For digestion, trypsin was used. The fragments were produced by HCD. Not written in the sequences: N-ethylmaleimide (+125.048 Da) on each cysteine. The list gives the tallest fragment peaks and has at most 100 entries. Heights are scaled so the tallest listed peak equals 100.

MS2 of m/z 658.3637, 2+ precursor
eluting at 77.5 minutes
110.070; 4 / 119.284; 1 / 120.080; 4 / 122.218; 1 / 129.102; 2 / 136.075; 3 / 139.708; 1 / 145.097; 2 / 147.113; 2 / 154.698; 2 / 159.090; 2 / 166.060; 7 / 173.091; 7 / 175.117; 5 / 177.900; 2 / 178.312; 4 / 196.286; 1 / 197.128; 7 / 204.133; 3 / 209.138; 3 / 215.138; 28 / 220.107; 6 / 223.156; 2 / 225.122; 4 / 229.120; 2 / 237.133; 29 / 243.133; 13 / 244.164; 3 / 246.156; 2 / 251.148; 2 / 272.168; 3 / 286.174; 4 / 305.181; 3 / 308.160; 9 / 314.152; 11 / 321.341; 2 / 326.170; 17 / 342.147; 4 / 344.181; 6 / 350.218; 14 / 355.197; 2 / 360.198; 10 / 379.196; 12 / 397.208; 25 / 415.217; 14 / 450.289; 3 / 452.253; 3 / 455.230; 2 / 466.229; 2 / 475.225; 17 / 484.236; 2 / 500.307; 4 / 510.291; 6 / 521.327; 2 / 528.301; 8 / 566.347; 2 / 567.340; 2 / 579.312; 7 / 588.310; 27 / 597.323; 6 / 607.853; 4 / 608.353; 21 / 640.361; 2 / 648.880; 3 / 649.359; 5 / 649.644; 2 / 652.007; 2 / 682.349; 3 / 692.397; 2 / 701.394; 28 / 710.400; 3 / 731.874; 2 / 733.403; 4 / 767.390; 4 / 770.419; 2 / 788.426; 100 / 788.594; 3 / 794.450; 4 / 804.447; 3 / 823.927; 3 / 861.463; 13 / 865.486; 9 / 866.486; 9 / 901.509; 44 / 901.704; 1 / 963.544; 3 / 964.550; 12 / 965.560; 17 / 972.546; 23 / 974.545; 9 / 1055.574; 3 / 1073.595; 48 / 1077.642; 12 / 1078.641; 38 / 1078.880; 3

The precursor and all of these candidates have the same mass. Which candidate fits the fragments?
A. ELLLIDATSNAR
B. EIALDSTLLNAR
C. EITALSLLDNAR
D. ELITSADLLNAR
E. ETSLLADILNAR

Choice C, EITALSLLDNAR.

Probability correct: 0.99
Matched peaks: y1 = 175.12; y2 = 246.16; y3 = 360.20; y4 = 475.23; y5 = 588.31; y6 = 701.39; y7 = 788.43; y8 = 901.51; y9 = 972.55; y10 = 1073.60; b2 = 243.13; b3 = 344.18; b4 = 415.22; b5 = 528.30; y7-H2O = 770.42; y10-H2O = 1055.57; b2-H2O = 225.12; b3-H2O = 326.17; b4-H2O = 397.21; b5-H2O = 510.29; b6-H2O = 597.32; a2 = 215.14; a5 = 500.31; prec-H2O^2 = 649.36; int(TA-CO) = 145.10; int(TA) = 173.09; int(LD) = 229.12; int(ITA) = 286.17